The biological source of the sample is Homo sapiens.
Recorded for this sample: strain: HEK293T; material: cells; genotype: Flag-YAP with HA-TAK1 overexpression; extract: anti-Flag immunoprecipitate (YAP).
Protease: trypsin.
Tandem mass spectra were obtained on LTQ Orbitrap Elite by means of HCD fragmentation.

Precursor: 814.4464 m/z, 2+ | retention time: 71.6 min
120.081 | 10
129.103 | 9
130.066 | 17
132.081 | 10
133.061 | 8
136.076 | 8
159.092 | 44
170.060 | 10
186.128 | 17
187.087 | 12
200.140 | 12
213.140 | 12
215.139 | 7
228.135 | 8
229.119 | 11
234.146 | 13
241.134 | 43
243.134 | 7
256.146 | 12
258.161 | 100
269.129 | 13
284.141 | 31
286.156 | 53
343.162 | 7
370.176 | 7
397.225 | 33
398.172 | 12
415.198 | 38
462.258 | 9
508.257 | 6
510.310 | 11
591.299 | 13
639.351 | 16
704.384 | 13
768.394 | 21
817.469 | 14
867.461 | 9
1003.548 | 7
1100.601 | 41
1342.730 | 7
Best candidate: WVELPWLLEEVSK
How sure: 0.99
PTMs: none
Elemental formula: C79H118N16O21
Calculated mass: 1626.8657 Da
Error: +7.7 ppm
Explained intensity: 70%
Cleavages seen: 9 of 12
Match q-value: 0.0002
Precursor neutral mass: 1626.878 Da
Annotated peaks:
y1-H2O	129.103
immonium W	159.092
internal-EL-CO	215.139
internal-VE	229.119
y2	234.146
internal-EL	243.134
internal-PW-CO	256.146
a2	258.161
internal-PW	284.141
b2	286.156
internal-LPW	397.225
b3	415.198
y4	462.258
internal-LPWL	510.310
y5	591.299
internal-PWLLE	639.351
y6	704.384
internal-PWLLEE	768.394
y7	817.469
y8	1003.548
y9	1100.601
y11	1342.730